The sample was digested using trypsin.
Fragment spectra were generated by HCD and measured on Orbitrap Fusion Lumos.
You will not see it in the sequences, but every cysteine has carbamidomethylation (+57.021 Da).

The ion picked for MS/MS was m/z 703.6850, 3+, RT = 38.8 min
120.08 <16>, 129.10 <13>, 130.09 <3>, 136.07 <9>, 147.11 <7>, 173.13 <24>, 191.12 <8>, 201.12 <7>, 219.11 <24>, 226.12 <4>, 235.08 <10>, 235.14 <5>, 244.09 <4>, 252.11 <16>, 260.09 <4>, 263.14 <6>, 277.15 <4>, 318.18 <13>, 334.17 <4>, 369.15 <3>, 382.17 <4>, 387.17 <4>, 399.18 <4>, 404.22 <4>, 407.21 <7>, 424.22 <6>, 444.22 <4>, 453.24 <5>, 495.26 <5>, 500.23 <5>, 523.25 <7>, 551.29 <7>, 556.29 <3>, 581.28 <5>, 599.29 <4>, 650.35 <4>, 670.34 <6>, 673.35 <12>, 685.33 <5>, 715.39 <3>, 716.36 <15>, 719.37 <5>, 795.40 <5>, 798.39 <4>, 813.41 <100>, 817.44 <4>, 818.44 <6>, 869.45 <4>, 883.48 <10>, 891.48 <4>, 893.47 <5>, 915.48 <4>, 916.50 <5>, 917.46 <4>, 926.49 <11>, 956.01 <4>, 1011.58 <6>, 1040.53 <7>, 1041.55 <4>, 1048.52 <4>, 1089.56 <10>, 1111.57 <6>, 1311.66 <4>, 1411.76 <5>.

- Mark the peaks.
  - 120.08: immonium F
- 129.10: y1-H2O+
- 130.09: y1-NH3+
- 147.11: y1+
- 235.08: b2-NH3+
- 252.11: b2+
- 399.18: b3+
- 404.22: y3+
- 500.23: b4+
- 551.29: y4+
- 556.29: y9++
- 581.28: b5-H2O+
- 599.29: b5+
- 650.35: y5+
- 670.34: b6+
- 798.39: b7+
- 893.47: y7+
- 917.46: b16++
- 1040.53: y8+
- 1111.57: y9+
- 1311.66: y11+

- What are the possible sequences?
  NHFTVAQAEAFDKVFQEK (prob. 99%)
Probably co-isolated: FAVYLPPQAESGK (2+), giving b2+ 219.11, b3+ 318.18, y7+ 716.36, y8+ 813.41, b8+ 916.50, y9+ 926.49, y10+ 1089.56